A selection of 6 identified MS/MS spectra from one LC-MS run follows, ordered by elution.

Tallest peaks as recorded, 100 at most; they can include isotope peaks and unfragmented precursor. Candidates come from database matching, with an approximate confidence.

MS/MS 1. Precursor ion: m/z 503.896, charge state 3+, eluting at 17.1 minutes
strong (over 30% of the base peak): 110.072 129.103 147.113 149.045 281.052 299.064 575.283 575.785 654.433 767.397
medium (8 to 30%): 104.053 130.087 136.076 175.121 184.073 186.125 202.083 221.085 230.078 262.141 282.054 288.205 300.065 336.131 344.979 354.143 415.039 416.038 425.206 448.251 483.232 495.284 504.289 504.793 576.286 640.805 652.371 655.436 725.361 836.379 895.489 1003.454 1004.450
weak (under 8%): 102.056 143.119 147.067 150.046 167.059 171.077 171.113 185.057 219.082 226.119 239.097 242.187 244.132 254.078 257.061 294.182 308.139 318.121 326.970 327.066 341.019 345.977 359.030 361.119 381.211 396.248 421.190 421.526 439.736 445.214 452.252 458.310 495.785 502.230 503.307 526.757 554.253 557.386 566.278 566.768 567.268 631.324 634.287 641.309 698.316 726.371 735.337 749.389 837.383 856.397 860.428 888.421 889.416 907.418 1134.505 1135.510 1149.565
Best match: NDMPNRDIEYDK
How sure: 0.99
Chemical formula: C62H96N18O24S
Matched intensity: 39%
Precursor neutral mass: 1508.666 Da
Peaks accounted for: 102.06: immonium E, 104.05: immonium M, 129.10: y1-18, 130.09: y1-17, 136.08: immonium Y, 147.11: y1, 202.08: a2, 230.08: b2, 244.13: y2-18, 262.14: y2, 361.12: b3, 425.21: y3, 483.23: int PNRD, 526.76: y8^2, 554.25: y4, 566.28: y9-18^2, 566.77: y9-17^2, 567.27: y9-17^2 M+1, 575.28: y9^2, 575.79: y9^2 M+1, 576.29: y9^2 M+2, 640.81: y10^2, 641.31: y10^2 M+1, 698.32: y11^2, 725.36: int PNRDIE, 726.37: int PNRDIE M+1, 1149.57: y9

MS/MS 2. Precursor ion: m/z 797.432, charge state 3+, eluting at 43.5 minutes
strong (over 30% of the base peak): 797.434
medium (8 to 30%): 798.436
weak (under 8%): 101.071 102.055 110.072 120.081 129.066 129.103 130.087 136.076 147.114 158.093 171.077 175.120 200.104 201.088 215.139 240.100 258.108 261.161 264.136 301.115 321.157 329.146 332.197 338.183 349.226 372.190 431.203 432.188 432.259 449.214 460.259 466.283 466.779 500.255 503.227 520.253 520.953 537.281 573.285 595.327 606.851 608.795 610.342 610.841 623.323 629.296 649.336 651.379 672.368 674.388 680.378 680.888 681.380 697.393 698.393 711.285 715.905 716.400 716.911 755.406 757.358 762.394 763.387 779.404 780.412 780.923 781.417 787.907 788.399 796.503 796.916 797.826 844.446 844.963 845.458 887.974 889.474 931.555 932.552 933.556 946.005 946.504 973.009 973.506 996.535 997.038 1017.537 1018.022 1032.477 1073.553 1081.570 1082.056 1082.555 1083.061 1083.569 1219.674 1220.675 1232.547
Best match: AGNGVTLEDSVKPPSQIPPEVQK
How sure: 0.90
Chemical formula: C104H172N28O36
Matched intensity: 7%
Precursor neutral mass: 2389.274 Da
Peaks accounted for: 101.07: a2, 102.06: immonium E, 129.07: b2, 129.10: y1-18, 130.09: y1-17, 147.11: y1, 500.26: b6, 595.33: b7-18, 610.34: y11^2, 610.84: y11^2 M+1, 674.39: y12^2, 697.39: y6, 698.39: y6 M+1, 889.47: y16^2, 946.01: y17^2, 946.50: y17^2 M+1, 996.54: y18^2, 997.04: y18^2 M+1, 1219.67: y11, 1220.68: y11 M+1

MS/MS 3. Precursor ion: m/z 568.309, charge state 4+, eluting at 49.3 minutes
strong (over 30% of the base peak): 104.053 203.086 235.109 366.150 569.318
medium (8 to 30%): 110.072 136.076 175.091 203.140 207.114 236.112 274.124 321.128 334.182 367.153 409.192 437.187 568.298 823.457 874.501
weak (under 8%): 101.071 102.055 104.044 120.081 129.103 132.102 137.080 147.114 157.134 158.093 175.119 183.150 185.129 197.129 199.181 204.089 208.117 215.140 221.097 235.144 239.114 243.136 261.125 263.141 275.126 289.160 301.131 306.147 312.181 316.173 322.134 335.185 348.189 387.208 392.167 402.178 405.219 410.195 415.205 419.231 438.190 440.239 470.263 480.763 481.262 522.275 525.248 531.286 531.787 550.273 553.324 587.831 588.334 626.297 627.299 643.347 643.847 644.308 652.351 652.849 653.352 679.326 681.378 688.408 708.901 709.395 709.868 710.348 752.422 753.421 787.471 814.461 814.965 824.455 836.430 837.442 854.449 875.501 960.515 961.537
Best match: EIYHTPLLELTHAAQLQHR
How sure: 0.99
Chemical formula: C102H160N30O29
Matched intensity: 19%
Precursor neutral mass: 2269.207 Da
Peaks accounted for: 101.07: immonium Q, 102.06: a1, 110.07: immonium H, 136.08: immonium Y, 137.08: immonium Y M+1, 158.09: y1-17, 175.12: y1, 215.14: a2, 243.14: b2, 312.18: y2, 402.18: int YHT, 440.24: y3, 480.76: y8^2, 481.26: y8^2 M+1, 525.25: b4-18, 531.29: y9^2, 531.79: y9^2 M+1, 553.32: y4, 587.83: y10^2, 588.33: y10^2 M+1, 626.30: b5-18, 627.30: b5-18 M+1, 643.35: y11-18^2, 643.85: y11-18^2 M+1, 644.31: b5, 652.35: y11^2, 652.85: y11^2 M+1, 653.35: y11^2 M+2, 681.38: y5, 708.90: y12^2, 752.42: y6, 753.42: y6 M+1, 823.46: y7, 824.46: y7 M+1, 836.43: b7-18, 854.45: b7, 960.52: y8

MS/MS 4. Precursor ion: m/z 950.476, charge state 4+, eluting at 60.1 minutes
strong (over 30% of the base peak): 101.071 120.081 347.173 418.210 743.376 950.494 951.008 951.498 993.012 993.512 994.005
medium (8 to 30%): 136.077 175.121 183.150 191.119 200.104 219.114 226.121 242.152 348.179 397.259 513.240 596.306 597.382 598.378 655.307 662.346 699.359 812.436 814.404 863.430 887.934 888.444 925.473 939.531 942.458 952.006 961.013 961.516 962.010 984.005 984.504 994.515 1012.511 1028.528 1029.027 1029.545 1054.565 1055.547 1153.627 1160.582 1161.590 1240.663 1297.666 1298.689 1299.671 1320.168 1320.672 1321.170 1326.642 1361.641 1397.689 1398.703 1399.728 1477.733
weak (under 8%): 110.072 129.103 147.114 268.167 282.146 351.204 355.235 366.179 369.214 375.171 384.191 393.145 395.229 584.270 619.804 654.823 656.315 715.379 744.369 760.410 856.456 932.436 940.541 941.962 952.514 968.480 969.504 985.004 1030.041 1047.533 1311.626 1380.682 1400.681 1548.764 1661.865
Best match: AFQAPPSISNFPQGTEAAPLGTAM[+15.9949]TGSVDENVSIHLK
How sure: 0.99
Chemical formula: C166H260N44O56S
Matched intensity: 55%
Precursor neutral mass: 3797.875 Da
Peaks accounted for: 101.07: immonium Q, 110.07: immonium H, 120.08: immonium F, 129.10: y1-18, 147.11: y1, 191.12: a2, 200.10: int QA, 219.11: b2, 226.12: int PQ, 268.17: int PLG, 282.15: int PPS, 347.17: b3, 348.18: b3 M+1, 369.21: int PLGT, 384.19: int PQGT, 393.15: int M[+15.9949]TGS, 395.23: int PPSI, 397.26: y3, 418.21: b4, 584.27: int PQGTEA, 596.31: int PPSISN, 597.38: y5, 662.35: y19^3, 699.36: b7, 812.44: b8, 887.93: y17^2, 939.53: y8, 940.54: y8 M+1, 961.01: y19-64^2, 961.52: y19-64^2 M+1, 962.01: y19-64^2 M+2, 984.01: y19-18^2, 984.50: y19-17^2, 985.00: y19-17^2 M+1, 993.01: y19^2, 993.51: y19^2 M+1, 994.01: y19^2 M+2, 994.52: y19^2 M+3, 1028.53: y20^2, 1029.03: y20^2 M+1, 1054.57: y9, 1055.55: y21-17^2, 1153.63: y10, 1160.58: b11, 1161.59: b11 M+1, 1240.66: y11, 1297.67: y12, 1311.63: y26-17^2, 1320.17: y26^2, 1320.67: y26^2 M+1, 1321.17: y26^2 M+2

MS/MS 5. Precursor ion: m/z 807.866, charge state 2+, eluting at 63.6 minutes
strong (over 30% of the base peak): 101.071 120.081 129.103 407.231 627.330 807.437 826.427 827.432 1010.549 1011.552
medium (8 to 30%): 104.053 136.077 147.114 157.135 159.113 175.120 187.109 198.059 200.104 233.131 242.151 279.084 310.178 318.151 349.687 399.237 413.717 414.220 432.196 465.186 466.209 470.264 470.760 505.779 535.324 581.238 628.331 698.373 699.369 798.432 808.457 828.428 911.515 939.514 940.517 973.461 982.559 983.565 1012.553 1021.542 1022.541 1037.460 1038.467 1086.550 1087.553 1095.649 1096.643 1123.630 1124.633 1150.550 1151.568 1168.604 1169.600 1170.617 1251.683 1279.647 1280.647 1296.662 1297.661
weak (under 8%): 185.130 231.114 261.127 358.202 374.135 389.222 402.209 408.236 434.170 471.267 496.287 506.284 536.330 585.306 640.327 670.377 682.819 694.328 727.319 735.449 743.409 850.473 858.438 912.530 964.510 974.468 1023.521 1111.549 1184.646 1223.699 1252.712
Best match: SVMM[+15.9949]IDDLLDSGM[+15.9949]R
How sure: 0.90
Chemical formula: C64H111N17O25S3
Matched intensity: 15%
Precursor neutral mass: 1613.717 Da
Peaks accounted for: 104.05: immonium M, 159.11: a2, 175.12: y1, 187.11: b2, 318.15: b3, 465.19: b4, 466.21: y4, 581.24: y5, 694.33: y6, 743.41: y7-64, 858.44: y8-64, 973.46: y9-64, 974.47: y9-64 M+1, 1037.46: y9, 1038.47: y9 M+1, 1086.55: y10-64, 1087.55: y10-64 M+1, 1150.55: y10
Apparently also in the isolation window: RLEPMAQLAIQFGNDSIKPYK, 3+, precursor 807.10. Ions: 147.11: y1, 310.18: y2, 399.24: b3, 407.23: y3, 535.32: y4, 627.33: b5, 698.37: b6, 735.45: y6, 826.43: b7, 850.47: y7, 939.51: b8, 1010.55: b9, 1021.54: y9, 1123.63: b10, 1168.60: y10, 1296.66: y11

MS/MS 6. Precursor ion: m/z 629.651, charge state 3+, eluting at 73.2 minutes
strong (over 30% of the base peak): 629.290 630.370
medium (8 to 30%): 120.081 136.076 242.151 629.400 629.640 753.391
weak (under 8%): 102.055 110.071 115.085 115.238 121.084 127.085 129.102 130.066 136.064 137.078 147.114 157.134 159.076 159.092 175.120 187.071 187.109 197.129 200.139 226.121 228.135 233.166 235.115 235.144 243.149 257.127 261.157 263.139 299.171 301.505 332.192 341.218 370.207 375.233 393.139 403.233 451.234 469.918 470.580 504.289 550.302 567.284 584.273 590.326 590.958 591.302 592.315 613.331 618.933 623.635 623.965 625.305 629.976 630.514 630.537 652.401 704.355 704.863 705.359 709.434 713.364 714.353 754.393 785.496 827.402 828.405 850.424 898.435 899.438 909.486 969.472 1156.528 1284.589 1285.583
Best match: GALVYVEADAANYVFER
How sure: 0.99
Chemical formula: C86H127N21O27
Matched intensity: 23%
Precursor neutral mass: 1885.931 Da
Peaks accounted for: 102.06: immonium E, 120.08: immonium F, 121.08: immonium F M+1, 136.08: immonium Y, 137.08: immonium Y M+1, 175.12: y1, 226.12: y3^2, 242.15: b3, 257.13: int AAN, 341.22: b4, 451.23: y3, 504.29: b5, 550.30: y4, 623.64: precursor-18^3, 623.97: precursor-18^3 M+1, 713.36: y5, 827.40: y6, 828.41: y6 M+1, 898.44: y7, 899.44: y7 M+1, 969.47: y8, 1284.59: y11, 1285.58: y11 M+1

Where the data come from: This one is from Saccharomyces cerevisiae. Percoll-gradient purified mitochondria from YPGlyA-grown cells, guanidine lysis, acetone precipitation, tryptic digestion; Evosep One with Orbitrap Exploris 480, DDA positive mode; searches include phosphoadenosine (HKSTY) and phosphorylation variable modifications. Recorded for this sample: material: mitochondria; genotype: fmp40 deletion; method: Orbitrap Exploris 480, DDA positive mode. For digestion, trypsin was used. Fragmentation | HCD.